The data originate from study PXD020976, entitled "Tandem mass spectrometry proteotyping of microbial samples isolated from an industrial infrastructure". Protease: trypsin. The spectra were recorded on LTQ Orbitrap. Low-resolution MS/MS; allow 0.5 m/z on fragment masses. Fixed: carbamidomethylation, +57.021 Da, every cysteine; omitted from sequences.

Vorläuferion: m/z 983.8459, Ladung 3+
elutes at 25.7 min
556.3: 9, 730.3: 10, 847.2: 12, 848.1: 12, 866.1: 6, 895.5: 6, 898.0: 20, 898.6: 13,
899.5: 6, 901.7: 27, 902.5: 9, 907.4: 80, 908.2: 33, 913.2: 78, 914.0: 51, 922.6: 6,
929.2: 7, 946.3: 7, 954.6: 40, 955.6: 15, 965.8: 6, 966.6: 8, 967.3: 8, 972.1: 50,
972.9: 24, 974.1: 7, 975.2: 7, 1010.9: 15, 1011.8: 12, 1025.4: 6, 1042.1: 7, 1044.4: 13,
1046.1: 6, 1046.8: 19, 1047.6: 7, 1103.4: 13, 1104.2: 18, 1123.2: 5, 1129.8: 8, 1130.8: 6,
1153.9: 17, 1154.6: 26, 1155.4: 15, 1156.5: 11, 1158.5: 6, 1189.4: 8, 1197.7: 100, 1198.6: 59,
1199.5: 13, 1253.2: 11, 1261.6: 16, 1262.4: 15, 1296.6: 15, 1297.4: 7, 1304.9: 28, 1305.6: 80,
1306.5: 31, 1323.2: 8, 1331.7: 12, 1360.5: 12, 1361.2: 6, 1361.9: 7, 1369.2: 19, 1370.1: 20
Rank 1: LVQSQSTNAILTTFNEVNMKPVMDLR
Probability: 0.99
Not ruled out: none in contention
Molecular formula: C127H213N35O41S2; Monoisotopic mass: 2948.5100 Da; Precursor error: +2.0 ppm; Share of listed intensity explained: 41%; Bond coverage: 11 of 25; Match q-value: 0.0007; Measured neutral mass: 2948.516 Da
Explained peaks: 1197.7: y21(2+), 1305.6: y23(2+), 913.2: y24(3+), 972.1: b18-H2O(2+), 954.6: y16(2+), 898.0: y15(2+), 1369.2: y24(2+), 1046.8: y18(2+) or b19(2+), 1153.9: y20(2+), 1261.6: y22(2+), 1010.9: y17(2+), 1103.4: y9 or y19(2+), 847.2: y14(2+), 1331.7: y11, 730.3: y6, 556.3: b5